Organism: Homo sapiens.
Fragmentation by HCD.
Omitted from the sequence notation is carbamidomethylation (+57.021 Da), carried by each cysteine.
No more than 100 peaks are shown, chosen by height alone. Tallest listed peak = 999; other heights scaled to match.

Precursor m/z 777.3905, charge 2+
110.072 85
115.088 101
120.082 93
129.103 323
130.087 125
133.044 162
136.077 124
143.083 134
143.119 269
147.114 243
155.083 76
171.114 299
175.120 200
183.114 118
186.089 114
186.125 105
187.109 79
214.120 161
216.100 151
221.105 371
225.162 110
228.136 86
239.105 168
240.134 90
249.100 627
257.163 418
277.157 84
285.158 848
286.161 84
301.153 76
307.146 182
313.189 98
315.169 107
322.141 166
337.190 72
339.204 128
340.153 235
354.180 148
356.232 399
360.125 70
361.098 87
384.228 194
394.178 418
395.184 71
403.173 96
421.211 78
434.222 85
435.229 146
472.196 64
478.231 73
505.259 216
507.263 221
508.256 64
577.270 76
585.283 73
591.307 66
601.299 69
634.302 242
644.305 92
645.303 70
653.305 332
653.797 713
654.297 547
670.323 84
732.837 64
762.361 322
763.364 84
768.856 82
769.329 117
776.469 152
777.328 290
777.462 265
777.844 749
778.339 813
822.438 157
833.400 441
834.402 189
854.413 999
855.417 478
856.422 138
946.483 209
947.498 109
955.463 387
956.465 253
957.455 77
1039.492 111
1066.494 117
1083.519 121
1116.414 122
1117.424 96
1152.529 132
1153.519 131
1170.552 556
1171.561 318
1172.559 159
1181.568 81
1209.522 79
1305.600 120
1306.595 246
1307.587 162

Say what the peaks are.
y1	147.11
y2	307.15
y3	394.18
y4	507.26
y5	670.32
y7	854.41
y8	955.46
y8++	478.23
y9	1083.52
y10	1170.55
b2	171.11
b3	228.14
b4	285.16
b5	384.23
y1-H2O	129.10
y1-NH3	130.09
y5-NH3	653.31
y9-NH3	1066.49
y10-NH3++	577.27
a2	143.12
a4	257.16
a5	356.23
AGG internal	186.09
GGV internal	214.12
GGVS internal	301.15
VSQ internal	315.17
imm C(cam)	133.04
imm Y	136.08
b4 13C	286.16
y3 13C	395.18
y7 13C	855.42
y7 13C2	856.42
y8 13C	956.47
y10 13C	1171.56
y10 13C2	1172.56

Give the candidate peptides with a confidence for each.
* VAGGVSQTPSYLSCK (confidence 99%)

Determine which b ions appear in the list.
b2, b3, b4 and b5.

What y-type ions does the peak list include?
y1, y2, y3, y4, y5, y7, y8, y9 and y10.

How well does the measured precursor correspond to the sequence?
The error is +7.0 ppm relative to the theoretical m/z of 777.3850.